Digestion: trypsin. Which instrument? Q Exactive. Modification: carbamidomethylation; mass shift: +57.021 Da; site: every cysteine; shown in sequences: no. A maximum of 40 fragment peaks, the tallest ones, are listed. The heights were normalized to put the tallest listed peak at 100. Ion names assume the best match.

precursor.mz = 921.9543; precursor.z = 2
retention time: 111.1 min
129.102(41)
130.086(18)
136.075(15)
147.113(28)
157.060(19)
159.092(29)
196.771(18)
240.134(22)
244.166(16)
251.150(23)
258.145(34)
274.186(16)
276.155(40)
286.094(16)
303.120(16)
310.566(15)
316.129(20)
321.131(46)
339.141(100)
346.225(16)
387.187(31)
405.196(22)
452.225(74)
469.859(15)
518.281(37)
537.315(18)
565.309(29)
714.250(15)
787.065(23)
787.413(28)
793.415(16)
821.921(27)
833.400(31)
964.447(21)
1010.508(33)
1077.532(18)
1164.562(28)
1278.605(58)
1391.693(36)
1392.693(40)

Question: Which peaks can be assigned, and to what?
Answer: y1 at 147.11 | y2 at 276.16 | y3 at 405.20 | y4 at 518.28 | y6 at 833.40 | y7 at 964.45 | y8 at 1077.53 | y9 at 1164.56 | y10 at 1278.61 | y11 at 1391.69 | b3 at 339.14 | b4 at 452.23 | b5 at 565.31 | b9 at 1010.51 | y1-H2O at 129.10 | y1-NH3 at 130.09 | y2-H2O at 258.15 | y3-H2O at 387.19 | b3-H2O at 321.13 | a5 at 537.32 | internal HL at 251.15 | internal WE at 316.13 | imm(W) at 159.09 | y11 isotope at 1392.69

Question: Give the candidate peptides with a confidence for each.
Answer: NSHLINSLMWELEEK
Posterior probability: 0.99